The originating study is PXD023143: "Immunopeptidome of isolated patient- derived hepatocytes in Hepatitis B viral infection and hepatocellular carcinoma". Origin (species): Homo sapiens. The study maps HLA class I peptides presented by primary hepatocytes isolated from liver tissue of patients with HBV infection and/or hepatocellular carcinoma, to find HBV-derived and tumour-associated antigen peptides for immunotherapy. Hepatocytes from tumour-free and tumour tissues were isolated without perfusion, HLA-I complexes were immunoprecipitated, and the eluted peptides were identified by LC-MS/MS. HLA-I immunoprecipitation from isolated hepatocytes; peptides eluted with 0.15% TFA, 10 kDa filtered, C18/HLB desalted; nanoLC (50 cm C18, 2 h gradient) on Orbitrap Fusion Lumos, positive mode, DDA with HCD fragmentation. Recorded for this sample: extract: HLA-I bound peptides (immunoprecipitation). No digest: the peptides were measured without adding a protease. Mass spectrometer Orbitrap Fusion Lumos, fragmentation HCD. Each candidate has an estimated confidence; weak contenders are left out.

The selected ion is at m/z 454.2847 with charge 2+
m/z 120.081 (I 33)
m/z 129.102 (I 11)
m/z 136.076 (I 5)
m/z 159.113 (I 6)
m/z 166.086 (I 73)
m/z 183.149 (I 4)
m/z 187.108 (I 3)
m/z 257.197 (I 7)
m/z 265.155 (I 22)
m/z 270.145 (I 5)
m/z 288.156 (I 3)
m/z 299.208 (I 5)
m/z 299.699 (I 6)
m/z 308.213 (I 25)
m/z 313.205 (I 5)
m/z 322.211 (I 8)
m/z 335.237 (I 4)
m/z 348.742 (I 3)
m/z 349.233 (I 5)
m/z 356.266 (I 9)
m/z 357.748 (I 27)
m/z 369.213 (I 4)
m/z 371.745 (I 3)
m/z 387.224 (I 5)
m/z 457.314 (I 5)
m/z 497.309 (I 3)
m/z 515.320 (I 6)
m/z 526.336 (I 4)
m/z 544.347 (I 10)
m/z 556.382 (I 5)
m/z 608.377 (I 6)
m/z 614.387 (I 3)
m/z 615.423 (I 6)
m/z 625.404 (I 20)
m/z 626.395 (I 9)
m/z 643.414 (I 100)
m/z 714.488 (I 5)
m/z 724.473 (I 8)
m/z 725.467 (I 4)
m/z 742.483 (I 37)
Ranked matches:
#1 KKVTSVVF 99%
Elemental formula: C43H74N10O11 | Calculated mass: 906.5539 Da | Error: +1.1 ppm | Share of listed intensity explained: 74% | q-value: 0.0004 | Source protein: Pre-mRNA-processing factor 19 (PRPF19, Q9UMS4) | Taxon: Homo sapiens
Fragment matches: 166.086 is y1, 265.155 is y2, 257.197 is b2, 356.266 is b3, 457.314 is b4, 544.347 is b5, 643.414 is b6, 322.211 is b6++, 742.483 is b7, 371.745 is b7++, 526.336 is b5-H2O, 625.404 is b6-H2O, 313.205 is b6-H2O++, 724.473 is b7-H2O, 615.423 is a6, 714.488 is a7, 159.113 is internal SV-CO, 187.108 is internal SV, 270.145 is internal VTS-H2O, 288.156 is internal VTS, 387.224 is internal VTSV, 120.081 is imm F